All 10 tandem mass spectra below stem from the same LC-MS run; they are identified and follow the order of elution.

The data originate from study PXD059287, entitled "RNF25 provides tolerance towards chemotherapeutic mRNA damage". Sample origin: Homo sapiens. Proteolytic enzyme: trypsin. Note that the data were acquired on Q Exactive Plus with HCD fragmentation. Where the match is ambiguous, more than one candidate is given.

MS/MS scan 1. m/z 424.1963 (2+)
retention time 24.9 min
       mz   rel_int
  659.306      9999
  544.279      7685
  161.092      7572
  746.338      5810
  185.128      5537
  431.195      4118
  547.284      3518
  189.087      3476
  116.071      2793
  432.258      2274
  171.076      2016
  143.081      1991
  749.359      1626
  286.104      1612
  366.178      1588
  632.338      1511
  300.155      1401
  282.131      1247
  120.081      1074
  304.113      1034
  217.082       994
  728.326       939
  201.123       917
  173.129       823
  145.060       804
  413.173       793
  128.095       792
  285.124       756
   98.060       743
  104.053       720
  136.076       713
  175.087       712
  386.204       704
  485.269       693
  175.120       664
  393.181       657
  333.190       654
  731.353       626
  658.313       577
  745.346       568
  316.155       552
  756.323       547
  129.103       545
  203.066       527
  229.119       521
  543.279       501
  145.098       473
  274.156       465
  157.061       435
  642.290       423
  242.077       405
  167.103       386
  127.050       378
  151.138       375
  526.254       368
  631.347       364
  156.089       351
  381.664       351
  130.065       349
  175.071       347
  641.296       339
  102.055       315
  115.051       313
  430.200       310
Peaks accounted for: immonium M = 104.053, a(2) = 161.092, b(2)-H2O = 171.076, SD-CO internal = 175.071, y(1) = 185.128, b(2) = 189.087, DL-CO internal = 201.123, SD internal = 203.066, DL internal = 229.119, b(3)-H2O = 286.104, y(2) = 300.155, b(3) = 304.113, y(3) = 431.195, y(4) = 544.279, y(5)-H2O = 641.296, y(5) = 659.306, y(6)-H2O = 728.326, y(6) = 746.338
Sequence: TSDLMDR[+10.0083] [high, 99%]

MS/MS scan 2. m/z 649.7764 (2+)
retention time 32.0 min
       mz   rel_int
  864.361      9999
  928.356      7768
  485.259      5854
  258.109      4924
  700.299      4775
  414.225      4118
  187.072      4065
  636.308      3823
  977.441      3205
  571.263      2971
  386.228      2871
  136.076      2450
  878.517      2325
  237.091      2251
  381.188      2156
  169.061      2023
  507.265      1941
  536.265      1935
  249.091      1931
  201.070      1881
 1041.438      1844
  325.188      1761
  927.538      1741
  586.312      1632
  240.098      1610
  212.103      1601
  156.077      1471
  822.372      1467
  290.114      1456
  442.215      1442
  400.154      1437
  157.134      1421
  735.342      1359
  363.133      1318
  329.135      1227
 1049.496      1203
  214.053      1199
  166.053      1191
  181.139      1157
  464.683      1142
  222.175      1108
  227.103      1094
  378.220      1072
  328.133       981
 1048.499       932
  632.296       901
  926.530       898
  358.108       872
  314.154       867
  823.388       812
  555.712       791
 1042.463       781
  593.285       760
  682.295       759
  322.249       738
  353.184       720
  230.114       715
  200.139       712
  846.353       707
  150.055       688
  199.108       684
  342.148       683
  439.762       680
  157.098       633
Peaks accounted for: b(2)-H2O = 169.061, y(1) = 181.139, b(2) = 187.072, a(3) = 230.114, b(3)-H2O = 240.098, b(3) = 258.109, y(5)-NH3(2+) = 342.148, b(4)-H2O = 353.184, y(3)-CH4SO = 378.220, y(3) = 442.215, y(6)(2+) = 464.683, y(4)-CH4SO = 507.265, y(4) = 571.263, y(5)-CH4SO = 636.308, y(5)-H2O = 682.295, y(5) = 700.299, y(6)-CH4SO = 864.361, y(6) = 928.356, y(7)-CH4SO = 977.441, y(7) = 1041.438
Sequence: EGALC[+125.0477]EENM[+15.9949]R[+6.0201] [fairly high, 90%]

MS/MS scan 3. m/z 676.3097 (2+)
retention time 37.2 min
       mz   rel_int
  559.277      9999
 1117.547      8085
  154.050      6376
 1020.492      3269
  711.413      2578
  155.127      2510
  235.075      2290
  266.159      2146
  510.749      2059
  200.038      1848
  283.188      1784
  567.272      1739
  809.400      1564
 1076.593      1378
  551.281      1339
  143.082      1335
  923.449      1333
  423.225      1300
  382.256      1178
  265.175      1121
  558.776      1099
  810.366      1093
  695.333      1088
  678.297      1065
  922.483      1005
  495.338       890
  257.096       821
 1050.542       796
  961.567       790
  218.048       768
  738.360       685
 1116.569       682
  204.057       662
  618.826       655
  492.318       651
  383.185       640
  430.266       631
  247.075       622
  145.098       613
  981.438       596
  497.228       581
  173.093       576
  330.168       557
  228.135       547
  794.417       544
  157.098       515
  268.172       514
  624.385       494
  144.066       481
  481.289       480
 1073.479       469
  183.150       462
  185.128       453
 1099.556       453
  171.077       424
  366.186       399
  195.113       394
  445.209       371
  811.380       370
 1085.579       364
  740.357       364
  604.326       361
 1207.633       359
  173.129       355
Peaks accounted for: y(1) = 155.127, b(2)-CH4SO = 171.077, PP internal = 195.113, b(2) = 235.075, y(2) = 383.185, PPLD internal = 423.225, y(8)(2+) = 510.749, PPLDQ internal = 551.281, y(9)(2+) = 559.277, y(4) = 567.272, y(5)-NH3 = 678.297, y(5) = 695.333, y(6) = 810.366, y(7) = 923.449, y(8) = 1020.492, y(9) = 1117.547
Sequence: SM[+15.9949]PPLDQPSC[+125.0477]K[+8.0142] [fairly high, 90%]

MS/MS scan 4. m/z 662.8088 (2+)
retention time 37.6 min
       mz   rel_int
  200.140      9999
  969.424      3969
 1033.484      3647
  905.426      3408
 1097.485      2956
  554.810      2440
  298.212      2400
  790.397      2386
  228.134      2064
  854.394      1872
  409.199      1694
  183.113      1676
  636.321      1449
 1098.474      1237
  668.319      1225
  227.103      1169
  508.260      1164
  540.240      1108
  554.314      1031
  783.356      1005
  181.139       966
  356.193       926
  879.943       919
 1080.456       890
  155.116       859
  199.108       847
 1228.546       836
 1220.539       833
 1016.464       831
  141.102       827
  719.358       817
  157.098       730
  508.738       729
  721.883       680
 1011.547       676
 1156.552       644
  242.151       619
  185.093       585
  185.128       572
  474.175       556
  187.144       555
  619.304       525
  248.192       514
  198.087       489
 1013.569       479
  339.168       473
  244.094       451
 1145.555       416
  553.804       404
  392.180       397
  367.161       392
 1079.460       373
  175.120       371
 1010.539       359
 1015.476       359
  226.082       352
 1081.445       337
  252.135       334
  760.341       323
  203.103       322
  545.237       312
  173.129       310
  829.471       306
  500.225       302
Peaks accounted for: y(1) = 181.139, a(2) = 200.140, b(2) = 228.134, LQ internal = 242.151, QD internal = 244.094, b(3)-NH3 = 339.168, b(3) = 356.193, y(5)(2+) = 392.180, y(2) = 409.199, y(3) = 508.260, y(8)-H2O(2+) = 540.240, y(4)-NH3 = 619.304, y(4) = 636.321, y(5)-CH4SO = 719.358, y(5) = 783.356, y(6)-CH4SO = 790.397, y(6) = 854.394, y(7)-CH4SO = 905.426, y(7) = 969.424, y(8)-CH4SO = 1033.484, y(8)-H2O = 1079.460, y(8)-NH3 = 1080.456, y(8) = 1097.485
Sequence: NLQDAM[+15.9949]QVC[+125.0477]R[+6.0201] [fairly high, 90%]

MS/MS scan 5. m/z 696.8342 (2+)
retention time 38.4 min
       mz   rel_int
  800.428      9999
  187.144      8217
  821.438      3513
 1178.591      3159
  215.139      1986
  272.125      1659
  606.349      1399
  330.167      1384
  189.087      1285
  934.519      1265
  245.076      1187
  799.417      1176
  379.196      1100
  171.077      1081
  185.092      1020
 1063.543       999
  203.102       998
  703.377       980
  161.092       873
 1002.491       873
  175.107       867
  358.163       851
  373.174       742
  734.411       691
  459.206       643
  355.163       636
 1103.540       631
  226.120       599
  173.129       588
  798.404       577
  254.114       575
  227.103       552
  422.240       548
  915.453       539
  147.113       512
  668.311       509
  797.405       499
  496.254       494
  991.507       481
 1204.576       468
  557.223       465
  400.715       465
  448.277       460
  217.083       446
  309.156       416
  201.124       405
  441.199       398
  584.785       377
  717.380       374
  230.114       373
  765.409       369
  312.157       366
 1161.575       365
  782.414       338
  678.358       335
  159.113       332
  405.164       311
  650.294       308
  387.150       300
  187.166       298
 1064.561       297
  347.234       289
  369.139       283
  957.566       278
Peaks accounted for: a(2) = 161.092, b(2)-H2O = 171.077, b(2) = 189.087, b(3)-H2O = 272.125, PPN internal = 309.156, b(4)-H2O = 373.174, y(2) = 379.196, y(6)(2+) = 400.715, TTSD internal = 405.164, PPNI internal = 422.240, PPNIC[+125.0477] internal = 650.294, y(5) = 703.377, y(6) = 800.428, y(7) = 915.453, y(8) = 1002.491, y(9) = 1103.540, y(10) = 1204.576
Sequence: STTTSDPPNIC[+125.0477]K[+4.0251] [fairly high, 90%]

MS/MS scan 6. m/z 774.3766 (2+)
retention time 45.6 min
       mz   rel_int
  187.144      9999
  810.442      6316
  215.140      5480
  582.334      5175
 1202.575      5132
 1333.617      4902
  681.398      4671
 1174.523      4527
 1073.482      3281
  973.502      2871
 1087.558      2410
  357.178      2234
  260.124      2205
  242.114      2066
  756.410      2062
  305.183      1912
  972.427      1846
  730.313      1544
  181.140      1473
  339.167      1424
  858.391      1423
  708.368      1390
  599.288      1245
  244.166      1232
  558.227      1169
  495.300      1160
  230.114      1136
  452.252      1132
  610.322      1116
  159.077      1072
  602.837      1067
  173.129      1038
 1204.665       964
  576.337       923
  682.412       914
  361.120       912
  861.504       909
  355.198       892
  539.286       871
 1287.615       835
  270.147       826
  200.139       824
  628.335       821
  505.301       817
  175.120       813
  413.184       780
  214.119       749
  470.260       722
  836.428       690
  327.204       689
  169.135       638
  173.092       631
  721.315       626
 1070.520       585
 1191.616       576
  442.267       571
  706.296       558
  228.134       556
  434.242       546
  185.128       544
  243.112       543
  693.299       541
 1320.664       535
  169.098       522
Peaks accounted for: GT internal = 159.077, y(1) = 181.140, a(2) = 187.144, b(2) = 215.140, MDN internal = 361.120, y(5) = 495.300, b(5)-NH3 = 558.227, y(6) = 582.334, y(7) = 681.398, y(8) = 810.442, y(9) = 973.502, y(10)-NH3 = 1070.520, y(10) = 1087.558, y(11) = 1202.575, y(12) = 1333.617
Sequence: TLMDNYEVSGGTVR[+6.0201] [high, 99%]

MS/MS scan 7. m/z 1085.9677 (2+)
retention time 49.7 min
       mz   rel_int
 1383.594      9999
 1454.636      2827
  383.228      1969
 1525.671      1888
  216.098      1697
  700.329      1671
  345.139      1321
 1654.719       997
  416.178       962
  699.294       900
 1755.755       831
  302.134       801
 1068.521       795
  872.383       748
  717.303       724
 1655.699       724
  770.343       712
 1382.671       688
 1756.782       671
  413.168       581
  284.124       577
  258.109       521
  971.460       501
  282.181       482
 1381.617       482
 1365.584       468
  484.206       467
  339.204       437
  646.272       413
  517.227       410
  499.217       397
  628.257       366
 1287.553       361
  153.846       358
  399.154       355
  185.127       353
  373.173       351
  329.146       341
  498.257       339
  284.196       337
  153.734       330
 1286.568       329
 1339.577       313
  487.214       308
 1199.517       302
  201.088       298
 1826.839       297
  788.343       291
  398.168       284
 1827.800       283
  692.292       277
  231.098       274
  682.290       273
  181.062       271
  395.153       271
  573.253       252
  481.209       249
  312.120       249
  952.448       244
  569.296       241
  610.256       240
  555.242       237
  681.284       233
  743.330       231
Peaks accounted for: y(1) = 185.127, EA internal = 201.088, b(2) = 216.098, TE internal = 231.098, QE internal = 258.109, y(2) = 282.181, EAT-H2O internal = 284.124, EAT internal = 302.134, QEA internal = 329.146, b(3) = 345.139, ATEA internal = 373.173, y(3) = 383.228, b(4)-H2O = 398.168, b(4)-NH3 = 399.154, b(4) = 416.178, y(4) = 498.257, b(5)-H2O = 499.217, b(5) = 517.227, y(5) = 569.296, b(6)-H2O = 628.257, b(6) = 646.272, y(12)(2+) = 692.292, b(7)-H2O = 699.294, y(6) = 700.329, b(7) = 717.303, b(8)-H2O = 770.343, b(8) = 788.343, y(8) = 872.383, y(9) = 971.460, y(10) = 1199.517, y(12)-H2O = 1365.584, y(12) = 1383.594, y(13) = 1454.636, y(14) = 1525.671, y(15) = 1654.719, b(16)-H2O = 1655.699, y(16) = 1755.755
Sequence: SQEATEAAPSC[+125.0477]VGDMADTPR[+10.0083] [fairly high, 90%]

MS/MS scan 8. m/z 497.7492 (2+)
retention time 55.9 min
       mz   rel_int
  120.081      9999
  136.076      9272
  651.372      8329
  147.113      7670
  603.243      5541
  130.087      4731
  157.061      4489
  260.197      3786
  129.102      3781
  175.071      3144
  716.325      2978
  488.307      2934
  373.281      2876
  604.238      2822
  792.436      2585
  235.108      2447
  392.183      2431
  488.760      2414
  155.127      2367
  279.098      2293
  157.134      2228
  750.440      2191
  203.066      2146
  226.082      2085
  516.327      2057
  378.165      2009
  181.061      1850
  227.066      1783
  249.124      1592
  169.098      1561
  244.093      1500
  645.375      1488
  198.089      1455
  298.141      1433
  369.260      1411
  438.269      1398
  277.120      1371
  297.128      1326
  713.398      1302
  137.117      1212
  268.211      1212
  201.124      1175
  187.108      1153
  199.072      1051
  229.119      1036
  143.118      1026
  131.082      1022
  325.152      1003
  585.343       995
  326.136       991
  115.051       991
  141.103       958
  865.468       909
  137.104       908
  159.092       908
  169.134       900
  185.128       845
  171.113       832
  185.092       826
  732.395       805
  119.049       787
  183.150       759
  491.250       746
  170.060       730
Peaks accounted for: immonium F = 120.081, y(1)-H2O = 137.117, y(1) = 155.127, a(2) = 175.071, b(2) = 203.066, y(2) = 268.211, y(3) = 369.260, y(4) = 516.327, y(5) = 645.375, y(6) = 792.436
Sequence: SDFEFTLK[+8.0142] [fairly high, 85%]

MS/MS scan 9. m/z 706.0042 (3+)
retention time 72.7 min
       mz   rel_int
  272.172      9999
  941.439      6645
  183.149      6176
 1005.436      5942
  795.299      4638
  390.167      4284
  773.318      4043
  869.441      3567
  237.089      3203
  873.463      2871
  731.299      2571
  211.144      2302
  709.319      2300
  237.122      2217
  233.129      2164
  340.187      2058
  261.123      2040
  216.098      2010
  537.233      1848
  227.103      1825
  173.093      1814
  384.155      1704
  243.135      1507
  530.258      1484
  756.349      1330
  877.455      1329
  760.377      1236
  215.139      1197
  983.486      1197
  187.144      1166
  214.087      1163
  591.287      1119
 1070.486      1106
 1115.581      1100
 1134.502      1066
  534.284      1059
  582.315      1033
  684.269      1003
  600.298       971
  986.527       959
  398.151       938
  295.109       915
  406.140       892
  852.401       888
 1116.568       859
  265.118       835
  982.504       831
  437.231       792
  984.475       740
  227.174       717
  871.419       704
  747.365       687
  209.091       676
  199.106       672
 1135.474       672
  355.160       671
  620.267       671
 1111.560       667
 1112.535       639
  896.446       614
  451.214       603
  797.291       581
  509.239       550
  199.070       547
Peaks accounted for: y(2)-CH4SO = 173.093, b(2)-NH3 = 199.070, b(2) = 216.098, y(2) = 237.089, PEL internal = 340.187, y(3) = 384.155, b(5) = 530.258, PELLE internal = 582.315, y(6)-CH4SO = 731.299, b(7) = 756.349, y(6) = 795.299, b(8)-NH3 = 852.401, b(8) = 869.441, y(8)-CH4SO = 941.439, b(9) = 982.504, y(8) = 1005.436, y(9)-CH4SO = 1070.486, b(10) = 1111.560
Sequence: TNGKEPELLEPIPYEFM[+15.9949]A with a sodium ion in place of a proton (+21.982 Da); the site is not settled [fairly high, 90%]

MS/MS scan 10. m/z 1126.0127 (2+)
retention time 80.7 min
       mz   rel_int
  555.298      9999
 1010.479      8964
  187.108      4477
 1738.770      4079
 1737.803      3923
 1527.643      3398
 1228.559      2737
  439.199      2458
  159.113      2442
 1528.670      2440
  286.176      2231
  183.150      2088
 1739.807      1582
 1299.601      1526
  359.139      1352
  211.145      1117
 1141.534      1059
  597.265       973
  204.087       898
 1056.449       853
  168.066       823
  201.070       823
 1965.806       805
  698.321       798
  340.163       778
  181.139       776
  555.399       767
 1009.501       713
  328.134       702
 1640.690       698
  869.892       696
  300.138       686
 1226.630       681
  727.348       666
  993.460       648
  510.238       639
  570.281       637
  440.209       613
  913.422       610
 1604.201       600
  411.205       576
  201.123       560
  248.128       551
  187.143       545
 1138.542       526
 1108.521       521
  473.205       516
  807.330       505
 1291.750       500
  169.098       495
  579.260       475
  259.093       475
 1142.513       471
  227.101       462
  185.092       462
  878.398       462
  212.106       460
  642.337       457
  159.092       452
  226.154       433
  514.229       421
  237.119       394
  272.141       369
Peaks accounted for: immonium W = 159.092, a(2) = 159.113, b(2)-H2O = 169.098, y(1) = 181.139, PI-CO internal = 183.150, b(2) = 187.108, PI internal = 211.145, b(3) = 286.176, VC[+125.0477]-CO internal = 300.138, VC[+125.0477] internal = 328.134, C[+125.0477]PI internal = 439.199, PIC[+125.0477]A internal = 510.238, b(4) = 514.229, y(4) = 555.298, y(6) = 727.348, y(7) = 913.422, y(8)-NH3 = 993.460, y(8) = 1010.479, y(9) = 1141.534, y(10) = 1228.559, y(11) = 1299.601, y(12) = 1527.643, y(14) = 1737.803, y(15) = 1965.806
Sequence: SVVC[+125.0477]PIC[+125.0477]ASMPWGDPNYR[+6.0201] [fairly high, 90%]